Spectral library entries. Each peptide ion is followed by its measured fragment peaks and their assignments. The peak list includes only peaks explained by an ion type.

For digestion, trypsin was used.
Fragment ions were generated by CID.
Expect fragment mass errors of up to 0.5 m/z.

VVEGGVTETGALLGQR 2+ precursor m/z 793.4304
360.1 | 38.40 y3,
442.1 | 13.40 b5,
473.3 | 50.68 y4,
513.3 | 11.15 a6,
541.3 | 28.08 b6,
586.3 | 39.70 y5,
642.3 | 12.31 b7,
657.4 | 21.55 y6,
694.5 | 56.98 y14(2+),
714.4 | 53.17 y7,
744.2 | 15.27 y15(2+),
753.4 | 13.53 b8-H2O,
784.2 | 57.86 parent-H2O(2+),
815.5 | 70.12 y8,
816.4 | 15.59 y8 13C,
854.4 | 14.05 b9-H2O,
872.4 | 20.14 b9,
873.6 | 11.72 b9 13C,
944.5 | 31.62 y9,
1000.5 | 22.33 b11,
1045.6 | 100.00 y10,
1046.5 | 37.74 y10 13C,
1095.5 | 16.41 b12-H2O,
1113.6 | 34.52 b12,
1144.6 | 13.66 y11,
1201.5 | 10.14 y12,
1208.6 | 14.65 b13-H2O,
1226.6 | 38.35 b13,
1227.6 | 13.11 b13 13C,
1258.7 | 22.96 y13,
1259.6 | 12.71 y13 13C,
1411.6 | 11.00 b15
Reliability: firm